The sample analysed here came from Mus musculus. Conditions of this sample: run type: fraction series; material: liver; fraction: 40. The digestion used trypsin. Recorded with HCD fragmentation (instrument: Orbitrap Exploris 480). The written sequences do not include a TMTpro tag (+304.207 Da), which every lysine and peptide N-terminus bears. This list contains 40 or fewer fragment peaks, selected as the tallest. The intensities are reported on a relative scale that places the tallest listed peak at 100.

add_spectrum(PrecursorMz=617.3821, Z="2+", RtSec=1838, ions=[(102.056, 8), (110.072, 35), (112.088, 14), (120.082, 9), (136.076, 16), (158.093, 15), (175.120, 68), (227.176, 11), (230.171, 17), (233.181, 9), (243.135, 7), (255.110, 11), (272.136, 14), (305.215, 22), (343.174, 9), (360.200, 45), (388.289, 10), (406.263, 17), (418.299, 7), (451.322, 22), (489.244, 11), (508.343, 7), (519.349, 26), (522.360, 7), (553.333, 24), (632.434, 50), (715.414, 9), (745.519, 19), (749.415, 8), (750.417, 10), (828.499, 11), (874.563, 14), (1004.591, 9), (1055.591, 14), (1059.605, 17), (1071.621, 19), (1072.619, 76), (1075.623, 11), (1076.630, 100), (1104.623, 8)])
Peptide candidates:
#1 TILIEANR | confident
PTMs: only the fixed ones
Molecular formula: C48[13C]7H97N13[15N]2O16
Theoretical neutral mass: 1232.7413 Da
Mass error: +6.7 ppm
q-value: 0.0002
Protein match: Formin-like protein 1 (Fmnl1, Q9JL26)
Protein's organism: Mus musculus
Precursor neutral mass: 1232.750 Da
Stretches of unproven order: A6-N7
What each peak is: imm E 102.056, imm R-NH3 112.088, y1-NH3 158.093, y1 175.120, y2-NH3 272.136, whole tag 305.215, y3-NH3 343.174, y3 360.200, b1 406.263, y4 489.244, b2 519.349, b3 632.434, y6 715.414, b4 745.519, y7 828.499, b5 874.563